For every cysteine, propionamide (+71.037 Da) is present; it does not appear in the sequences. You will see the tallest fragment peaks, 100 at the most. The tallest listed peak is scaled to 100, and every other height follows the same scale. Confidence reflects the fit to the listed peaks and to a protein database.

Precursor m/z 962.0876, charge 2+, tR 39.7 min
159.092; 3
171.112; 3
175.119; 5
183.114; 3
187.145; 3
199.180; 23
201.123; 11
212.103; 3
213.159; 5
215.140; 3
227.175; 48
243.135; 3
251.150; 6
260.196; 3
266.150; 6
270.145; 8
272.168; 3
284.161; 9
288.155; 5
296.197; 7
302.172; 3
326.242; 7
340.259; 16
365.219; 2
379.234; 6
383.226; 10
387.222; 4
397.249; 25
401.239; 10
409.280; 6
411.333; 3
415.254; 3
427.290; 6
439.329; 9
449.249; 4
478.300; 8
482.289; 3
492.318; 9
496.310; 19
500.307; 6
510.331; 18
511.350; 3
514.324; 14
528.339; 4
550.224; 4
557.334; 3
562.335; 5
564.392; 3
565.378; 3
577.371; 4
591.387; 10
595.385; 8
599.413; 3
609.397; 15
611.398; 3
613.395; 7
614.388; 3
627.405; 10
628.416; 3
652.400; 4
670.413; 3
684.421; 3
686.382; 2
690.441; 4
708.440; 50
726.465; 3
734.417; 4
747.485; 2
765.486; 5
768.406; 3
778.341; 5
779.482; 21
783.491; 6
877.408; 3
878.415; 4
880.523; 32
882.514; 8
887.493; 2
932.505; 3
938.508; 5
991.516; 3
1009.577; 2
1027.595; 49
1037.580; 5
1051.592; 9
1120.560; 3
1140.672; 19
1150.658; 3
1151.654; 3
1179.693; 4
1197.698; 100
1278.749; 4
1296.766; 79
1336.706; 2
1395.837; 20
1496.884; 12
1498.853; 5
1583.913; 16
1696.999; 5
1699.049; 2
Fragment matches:
| m/z | ion |
|---|---|
| 260.20 | y2 +LK |
| 397.25 | y3 +H |
| 708.44 | y6 +PTL |
| 779.48 | y7 +A |
| 880.52 | y8 +T |
| 1027.60 | y9 +F |
| 1140.67 | y10 +L |
| 1197.70 | y11 +G |
| 1296.77 | y12 +V |
| 1395.84 | y13 +V |
| 1496.88 | y14 +T |
| 1583.91 | y15 +S |
| 1697.00 | y16 +L |
| 227.18 | b2 +LL |
| 340.26 | b3 +L |
| 427.29 | b4 +S |
| 528.34 | b5 +T |
| 627.41 | b6 +V |
| 783.49 | b8 +VG |
| 1009.58 | y9-H2O |
| 562.34 | y10-NH3^2+ |
| 1179.69 | y11-H2O |
| 1278.75 | y12-H2O |
| 409.28 | b4-H2O |
| 609.40 | b6-H2O |
| 765.49 | b8-H2O |
| 199.18 | a2 |
| 599.41 | a6 |
| 171.11 | int GL |
| 183.11 | int LS-H2O |
| 187.15 | int TL-CO |
| 201.12 | int LS |
| 215.14 | int TL |
| 251.15 | int LH |
| 270.15 | int TAP |
| 284.16 | int LST-H2O |
| 288.16 | int STV |
| 302.17 | int LST |
| 383.23 | int APTL |
| 387.22 | int STVV |
| 401.24 | int LSTV |
| 415.25 | int LLST |
| 449.25 | int PTLH |
Proposed peptides:
1) LLLSTVVGLFTAPTLHLK (confidence 99%)
PTMs: none; Bond coverage: 13 of 17; Residues whose order the peaks leave open: P13-L15, L17-K18

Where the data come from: Peptides were generated by digestion with trypsin. Spectra were acquired by HCD fragmentation; the instrument was Orbitrap Exploris 240.